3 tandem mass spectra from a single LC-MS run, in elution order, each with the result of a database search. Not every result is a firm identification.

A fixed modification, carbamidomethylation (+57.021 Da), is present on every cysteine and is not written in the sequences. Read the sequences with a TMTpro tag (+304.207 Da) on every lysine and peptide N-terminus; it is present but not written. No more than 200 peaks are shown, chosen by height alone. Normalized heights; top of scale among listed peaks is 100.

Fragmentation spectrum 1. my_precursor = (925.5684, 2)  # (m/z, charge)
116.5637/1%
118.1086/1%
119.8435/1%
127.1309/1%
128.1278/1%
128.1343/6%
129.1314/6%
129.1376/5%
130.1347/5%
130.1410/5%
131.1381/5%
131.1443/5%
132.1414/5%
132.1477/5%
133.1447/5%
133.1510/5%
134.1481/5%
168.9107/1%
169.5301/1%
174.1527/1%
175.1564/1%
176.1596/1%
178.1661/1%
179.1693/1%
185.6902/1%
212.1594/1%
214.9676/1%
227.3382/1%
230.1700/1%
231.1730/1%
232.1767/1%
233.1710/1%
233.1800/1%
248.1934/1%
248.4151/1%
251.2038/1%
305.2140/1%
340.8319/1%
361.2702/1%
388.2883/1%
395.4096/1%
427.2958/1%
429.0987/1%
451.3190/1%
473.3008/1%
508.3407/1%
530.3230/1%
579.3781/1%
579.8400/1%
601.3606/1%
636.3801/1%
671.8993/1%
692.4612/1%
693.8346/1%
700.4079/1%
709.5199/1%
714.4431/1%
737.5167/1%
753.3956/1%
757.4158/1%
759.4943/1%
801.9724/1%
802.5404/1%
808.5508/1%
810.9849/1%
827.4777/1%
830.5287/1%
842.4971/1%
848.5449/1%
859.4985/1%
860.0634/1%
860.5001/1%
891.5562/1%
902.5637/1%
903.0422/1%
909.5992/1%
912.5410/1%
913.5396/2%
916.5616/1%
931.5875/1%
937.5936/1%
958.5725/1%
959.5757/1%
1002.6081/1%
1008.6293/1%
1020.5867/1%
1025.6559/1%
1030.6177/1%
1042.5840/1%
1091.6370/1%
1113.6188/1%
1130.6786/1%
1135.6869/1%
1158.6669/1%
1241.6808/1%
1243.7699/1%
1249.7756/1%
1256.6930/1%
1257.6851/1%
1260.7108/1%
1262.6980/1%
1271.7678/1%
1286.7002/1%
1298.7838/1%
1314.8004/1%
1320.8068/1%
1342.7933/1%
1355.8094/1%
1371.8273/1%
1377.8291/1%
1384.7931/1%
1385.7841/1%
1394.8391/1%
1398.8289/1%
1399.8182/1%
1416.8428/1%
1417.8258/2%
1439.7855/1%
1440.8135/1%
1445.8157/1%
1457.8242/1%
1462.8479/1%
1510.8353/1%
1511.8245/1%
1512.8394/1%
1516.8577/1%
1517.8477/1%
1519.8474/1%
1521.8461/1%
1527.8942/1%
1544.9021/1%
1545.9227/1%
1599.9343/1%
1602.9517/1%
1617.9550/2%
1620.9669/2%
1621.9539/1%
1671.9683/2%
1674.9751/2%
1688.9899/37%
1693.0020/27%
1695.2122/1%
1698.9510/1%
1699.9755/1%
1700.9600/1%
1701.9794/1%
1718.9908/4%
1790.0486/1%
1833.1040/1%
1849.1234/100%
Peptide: KAEAQIAGK plus a sodium ion in place of a proton (+21.982 Da), site not determined
Posterior probability: 0.40
Annotated peaks: 451.3190: y1, 508.3407: y2, 579.3781: y3, 692.4612: y4, 891.5562: y6, 1042.5840: y7, 1113.6188: y8, 737.5167: b1, 808.5508: b2, 959.5757: b3, 1030.6177: b4, 1158.6669: b5, 579.8400: b5²⁺, 1271.7678: b6, 636.3801: b6²⁺, 1342.7933: b7, 671.8993: b7²⁺, 1399.8182: b8, 700.4079: b8²⁺, 709.5199: a1, 931.5875: a3, 1130.6786: a5, 1243.7699: a6, 1314.8004: a7, 1371.8273: a8, 916.5616: parent-H2O²⁺, 305.2140: whole tag, 127.1309: reporter ion, 128.1278: reporter ion, 128.1343: reporter ion, 129.1314: reporter ion, 129.1376: reporter ion, 130.1347: reporter ion, 130.1410: reporter ion, 131.1381: reporter ion, 131.1443: reporter ion, 132.1414: reporter ion, 132.1477: reporter ion, 133.1447: reporter ion, 133.1510: reporter ion, 134.1481: reporter ion

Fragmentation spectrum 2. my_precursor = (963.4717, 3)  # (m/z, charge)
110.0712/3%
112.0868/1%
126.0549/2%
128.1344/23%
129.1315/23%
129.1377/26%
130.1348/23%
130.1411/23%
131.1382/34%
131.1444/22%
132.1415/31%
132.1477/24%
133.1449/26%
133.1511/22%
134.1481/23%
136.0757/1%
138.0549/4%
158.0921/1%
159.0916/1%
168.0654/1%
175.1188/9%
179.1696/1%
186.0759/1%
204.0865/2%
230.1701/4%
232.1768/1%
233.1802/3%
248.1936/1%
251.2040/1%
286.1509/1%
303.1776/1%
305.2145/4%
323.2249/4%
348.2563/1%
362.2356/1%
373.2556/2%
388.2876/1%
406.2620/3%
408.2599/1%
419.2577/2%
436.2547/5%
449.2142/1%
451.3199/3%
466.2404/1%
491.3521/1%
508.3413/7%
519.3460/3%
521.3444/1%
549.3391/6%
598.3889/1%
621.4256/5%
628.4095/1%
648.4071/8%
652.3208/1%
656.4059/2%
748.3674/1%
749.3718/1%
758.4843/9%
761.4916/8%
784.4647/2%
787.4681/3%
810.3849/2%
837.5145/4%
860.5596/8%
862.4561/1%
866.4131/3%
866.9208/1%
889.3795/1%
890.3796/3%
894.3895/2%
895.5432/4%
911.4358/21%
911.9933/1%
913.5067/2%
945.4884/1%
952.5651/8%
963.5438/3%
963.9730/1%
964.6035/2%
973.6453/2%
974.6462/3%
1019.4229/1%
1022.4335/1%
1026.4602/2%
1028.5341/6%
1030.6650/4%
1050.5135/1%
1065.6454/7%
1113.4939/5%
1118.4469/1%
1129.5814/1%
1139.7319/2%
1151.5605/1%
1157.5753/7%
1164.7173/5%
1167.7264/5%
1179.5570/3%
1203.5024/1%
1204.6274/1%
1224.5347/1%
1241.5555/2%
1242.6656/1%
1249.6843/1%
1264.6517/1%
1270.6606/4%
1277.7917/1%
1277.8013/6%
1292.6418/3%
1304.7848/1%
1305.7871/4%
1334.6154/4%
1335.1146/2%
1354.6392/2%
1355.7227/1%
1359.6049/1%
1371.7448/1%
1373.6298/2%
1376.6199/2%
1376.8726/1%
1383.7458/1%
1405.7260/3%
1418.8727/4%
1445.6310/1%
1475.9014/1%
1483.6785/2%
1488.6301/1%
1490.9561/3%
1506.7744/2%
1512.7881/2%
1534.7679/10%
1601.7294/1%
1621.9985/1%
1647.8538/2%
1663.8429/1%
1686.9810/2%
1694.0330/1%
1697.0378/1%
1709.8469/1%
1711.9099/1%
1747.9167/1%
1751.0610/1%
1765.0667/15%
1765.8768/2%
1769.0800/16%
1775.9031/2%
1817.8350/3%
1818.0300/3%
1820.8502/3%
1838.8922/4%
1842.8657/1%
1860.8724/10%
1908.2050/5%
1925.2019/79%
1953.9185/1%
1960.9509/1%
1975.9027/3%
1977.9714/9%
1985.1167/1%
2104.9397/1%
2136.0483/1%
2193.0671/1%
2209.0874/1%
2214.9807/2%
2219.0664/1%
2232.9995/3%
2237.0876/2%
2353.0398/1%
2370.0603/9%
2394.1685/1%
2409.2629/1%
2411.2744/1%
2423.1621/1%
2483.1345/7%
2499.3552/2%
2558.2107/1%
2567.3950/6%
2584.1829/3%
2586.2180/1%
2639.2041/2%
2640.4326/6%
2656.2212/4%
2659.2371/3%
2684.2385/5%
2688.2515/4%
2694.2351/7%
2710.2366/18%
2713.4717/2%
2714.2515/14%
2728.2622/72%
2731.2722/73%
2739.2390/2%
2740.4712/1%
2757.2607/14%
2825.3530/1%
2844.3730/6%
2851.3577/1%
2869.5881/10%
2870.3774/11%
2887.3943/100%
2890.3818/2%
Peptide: TIHQEDELIEIQSDTGTWYQR, carrying a sodium ion in place of a proton (+21.982 Da) at an undetermined site
Posterior probability: 0.90
Protein match: Synaptic vesicle glycoprotein 2A (Sv2a, Q02563)
Annotated peaks: 175.1188: y1, 303.1776: y2, 466.2404: y3, 652.3208: y4, 810.3849: y6, 911.4358: y7, 1026.4602: y8, 1113.4939: y9, 1241.5555: y10, 1354.6392: y11, 1483.6785: y12, 1709.8469: y14, 1860.8724: y15, 1975.9027: y16, 2104.9397: y17, 2232.9995: y18, 2370.0603: y19, 2483.1345: y20, 406.2620: b1, 519.3460: b2, 656.4059: b3, 784.4647: b4, 913.5067: b5, 1028.5341: b6, 1179.5570: b7, 1292.6418: b8, 1405.7260: b9, 1534.7679: b10, 1647.8538: b11, 1775.9031: b12, 1977.9714: b14, 2136.0483: b16, 2237.0876: b17, 2423.1621: b18, 2586.2180: b19, 158.0921: y1-NH3, 286.1509: y2-NH3, 449.2142: y3-NH3, 1224.5347: y10-NH3, 1842.8657: y15-H2O, 2214.9807: y18-H2O, 2353.0398: y19-NH3, 1960.9509: b14-NH3, 2219.0664: b17-H2O, 491.3521: a2, 628.4095: a3, 1151.5605: a7, 1264.6517: a8, 1506.7744: a10, 1747.9167: a12, 2209.0874: a17, 110.0712: imm. H, 112.0868: imm. R-NH3, 136.0757: imm. Y, 159.0916: imm. W, 305.2145: whole tag, 128.1344: reporter ion, 129.1315: reporter ion, 129.1377: reporter ion, 130.1348: reporter ion, 130.1411: reporter ion, 131.1382: reporter ion, 131.1444: reporter ion, 132.1415: reporter ion, 132.1477: reporter ion, 133.1449: reporter ion, 133.1511: reporter ion, 134.1481: reporter ion

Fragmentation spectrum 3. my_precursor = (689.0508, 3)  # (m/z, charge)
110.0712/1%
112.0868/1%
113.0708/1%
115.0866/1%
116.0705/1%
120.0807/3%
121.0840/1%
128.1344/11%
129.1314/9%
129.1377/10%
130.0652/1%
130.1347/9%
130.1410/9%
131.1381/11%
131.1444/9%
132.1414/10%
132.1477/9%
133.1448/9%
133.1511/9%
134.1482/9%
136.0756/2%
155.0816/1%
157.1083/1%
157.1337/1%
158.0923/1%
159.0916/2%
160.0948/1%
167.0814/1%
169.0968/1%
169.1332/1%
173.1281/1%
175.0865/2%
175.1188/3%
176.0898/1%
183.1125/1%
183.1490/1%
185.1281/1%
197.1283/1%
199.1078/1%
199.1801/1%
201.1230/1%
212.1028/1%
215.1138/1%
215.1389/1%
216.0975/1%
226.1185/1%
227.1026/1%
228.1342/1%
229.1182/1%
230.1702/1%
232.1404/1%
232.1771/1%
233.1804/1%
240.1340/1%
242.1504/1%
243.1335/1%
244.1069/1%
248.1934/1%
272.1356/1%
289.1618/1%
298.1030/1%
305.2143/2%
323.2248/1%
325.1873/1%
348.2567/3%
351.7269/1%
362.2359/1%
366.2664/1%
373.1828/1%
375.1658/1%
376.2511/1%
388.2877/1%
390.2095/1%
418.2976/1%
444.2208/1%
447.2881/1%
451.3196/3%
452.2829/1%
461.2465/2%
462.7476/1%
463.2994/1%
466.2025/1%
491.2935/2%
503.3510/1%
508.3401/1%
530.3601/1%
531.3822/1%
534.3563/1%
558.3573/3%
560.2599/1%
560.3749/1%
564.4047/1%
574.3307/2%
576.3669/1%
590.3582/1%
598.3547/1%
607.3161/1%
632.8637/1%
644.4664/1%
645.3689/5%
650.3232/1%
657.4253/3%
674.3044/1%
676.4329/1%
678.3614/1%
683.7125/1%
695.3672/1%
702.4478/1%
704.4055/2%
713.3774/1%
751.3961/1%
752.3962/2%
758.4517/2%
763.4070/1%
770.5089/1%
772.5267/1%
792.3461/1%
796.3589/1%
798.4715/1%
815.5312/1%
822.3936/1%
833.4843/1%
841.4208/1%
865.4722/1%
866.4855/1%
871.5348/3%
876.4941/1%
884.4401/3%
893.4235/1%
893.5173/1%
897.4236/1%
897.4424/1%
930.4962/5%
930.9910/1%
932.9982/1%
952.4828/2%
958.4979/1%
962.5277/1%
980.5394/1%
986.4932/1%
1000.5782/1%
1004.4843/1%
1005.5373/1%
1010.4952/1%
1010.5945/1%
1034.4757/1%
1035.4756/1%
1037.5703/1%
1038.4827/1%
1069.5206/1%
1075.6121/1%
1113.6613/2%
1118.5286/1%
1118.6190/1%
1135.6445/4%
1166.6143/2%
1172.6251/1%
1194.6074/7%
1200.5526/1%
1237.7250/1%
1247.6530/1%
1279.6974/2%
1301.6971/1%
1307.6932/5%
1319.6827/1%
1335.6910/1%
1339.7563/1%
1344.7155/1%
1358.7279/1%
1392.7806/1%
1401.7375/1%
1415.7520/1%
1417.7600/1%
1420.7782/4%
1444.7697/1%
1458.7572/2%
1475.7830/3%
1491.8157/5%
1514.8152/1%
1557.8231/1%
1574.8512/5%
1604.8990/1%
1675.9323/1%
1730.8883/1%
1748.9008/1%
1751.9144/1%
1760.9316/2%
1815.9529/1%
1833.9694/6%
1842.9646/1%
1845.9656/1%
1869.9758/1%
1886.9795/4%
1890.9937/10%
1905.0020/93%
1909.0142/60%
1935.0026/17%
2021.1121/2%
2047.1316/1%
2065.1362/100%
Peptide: WVGGPEIELIAIATGGR plus a sodium ion in place of a proton (+21.982 Da), site not determined
Posterior probability: 0.90
Protein match: T-complex protein 1 subunit epsilon (Cct5, Q68FQ0)
Annotated peaks: 175.1188: y1, 232.1404: y2, 289.1618: y3, 390.2095: y4, 461.2465: y5, 574.3307: y6, 645.3689: y7, 758.4517: y8, 871.5348: y9, 1000.5782: y10, 1113.6613: y11, 1475.7830: y15, 1574.8512: y16, 491.2935: b1, 590.3582: b2, 704.4055: b4, 952.4828: b6, 1194.6074: b8, 1307.6932: b9, 1420.7782: b10, 1491.8157: b11, 1604.8990: b12, 1675.9323: b13, 157.1083: y1-H2O, 158.0923: y1-NH3, 215.1138: y2-NH3, 272.1356: y3-NH3, 373.1828: y4-NH3, 444.2208: y5-NH3, 1247.6530: y12-NH3, 1344.7155: y13-NH3, 1401.7375: y14-NH3, 1458.7572: y15-NH3, 1557.8231: y16-NH3, 463.2994: a1, 1166.6143: a8, 1279.6974: a9, 1392.7806: a10, 2065.1362: parent, 112.0868: imm. R-NH3, 159.0916: imm. W, 305.2143: whole tag, 128.1344: reporter ion, 129.1314: reporter ion, 129.1377: reporter ion, 130.1347: reporter ion, 130.1410: reporter ion, 131.1381: reporter ion, 131.1444: reporter ion, 132.1414: reporter ion, 132.1477: reporter ion, 133.1448: reporter ion, 133.1511: reporter ion, 134.1482: reporter ion, 160.0948: imm. W M+1

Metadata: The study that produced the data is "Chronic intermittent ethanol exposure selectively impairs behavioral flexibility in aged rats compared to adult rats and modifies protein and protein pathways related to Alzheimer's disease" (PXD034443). Biological source: Rattus norvegicus. Young adult (8 weeks) and aged (70 weeks) rats received ethanol or water by gavage every other day ten times, then were tested for spatial memory and behavioral flexibility. Hippocampal proteomes and phosphoproteomes were compared between ethanol- and water-treated rats within each age group using TMTpro multiplexing, with one plex per age group fractionated into many runs. Digest: trypsin. Data were collected on Q Exactive HF.